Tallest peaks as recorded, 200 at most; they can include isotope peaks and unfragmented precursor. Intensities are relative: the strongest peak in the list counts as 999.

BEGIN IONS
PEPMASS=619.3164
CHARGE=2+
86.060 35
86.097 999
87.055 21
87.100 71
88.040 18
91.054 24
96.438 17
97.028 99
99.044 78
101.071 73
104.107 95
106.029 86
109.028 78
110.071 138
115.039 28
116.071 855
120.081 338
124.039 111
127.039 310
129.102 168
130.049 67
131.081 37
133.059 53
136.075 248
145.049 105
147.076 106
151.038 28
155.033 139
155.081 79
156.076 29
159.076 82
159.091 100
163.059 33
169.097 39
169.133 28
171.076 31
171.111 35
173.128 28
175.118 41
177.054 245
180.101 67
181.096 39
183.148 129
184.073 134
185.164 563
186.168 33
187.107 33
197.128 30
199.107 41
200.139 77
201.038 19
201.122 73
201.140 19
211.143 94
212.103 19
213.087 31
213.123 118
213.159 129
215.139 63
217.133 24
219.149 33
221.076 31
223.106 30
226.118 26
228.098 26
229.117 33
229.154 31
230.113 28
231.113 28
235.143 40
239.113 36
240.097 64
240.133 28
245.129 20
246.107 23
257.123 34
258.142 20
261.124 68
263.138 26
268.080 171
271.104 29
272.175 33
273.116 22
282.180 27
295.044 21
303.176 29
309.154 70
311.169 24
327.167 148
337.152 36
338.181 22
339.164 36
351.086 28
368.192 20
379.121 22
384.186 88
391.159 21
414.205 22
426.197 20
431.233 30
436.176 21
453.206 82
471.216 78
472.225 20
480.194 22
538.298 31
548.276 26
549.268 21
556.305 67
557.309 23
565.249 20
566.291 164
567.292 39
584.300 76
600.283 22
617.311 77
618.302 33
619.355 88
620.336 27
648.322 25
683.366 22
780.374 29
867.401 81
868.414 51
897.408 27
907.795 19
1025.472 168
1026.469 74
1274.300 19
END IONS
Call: LVSASYWQRQ - 0.95
PTMs: none
Elemental formula: C56H84N16O16
Precursor error: -5.5 ppm
Matched intensity: 31%
Bond coverage: 7 of 9
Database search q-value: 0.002
Peptide ends: one end was not made by the enzyme
Order taken from the database: L1-V2, S3-A4
Annotation:
m/z 86.097: Imm-L/I
m/z 87.100: Imm-L/I isotope
m/z 101.071: Imm-Q
m/z 130.049: y1-NH3
m/z 136.075: Imm-Y
m/z 147.076: y1
m/z 159.091: Imm-W
m/z 185.164: a2
m/z 186.168: a2 isotope
m/z 213.159: b2
m/z 228.098: SAS-H2O internal
m/z 240.133: VSA-H2O internal
m/z 246.107: SAS internal
m/z 258.142: VSA internal
m/z 282.180: b3-H2O
m/z 303.176: y2
m/z 414.205: y3-NH3
m/z 431.233: y3
m/z 600.283: y4-NH3
m/z 617.311: y4
m/z 780.374: y5
m/z 867.401: y6
m/z 1025.472: y8
m/z 1026.469: y8 isotope

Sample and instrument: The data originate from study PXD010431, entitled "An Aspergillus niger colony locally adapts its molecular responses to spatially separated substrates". This one is from Aspergillus niger. Conditions of this sample: extract: tryptic peptides. The protein sample was treated with trypsin for digestion. Which instrument? Q Exactive.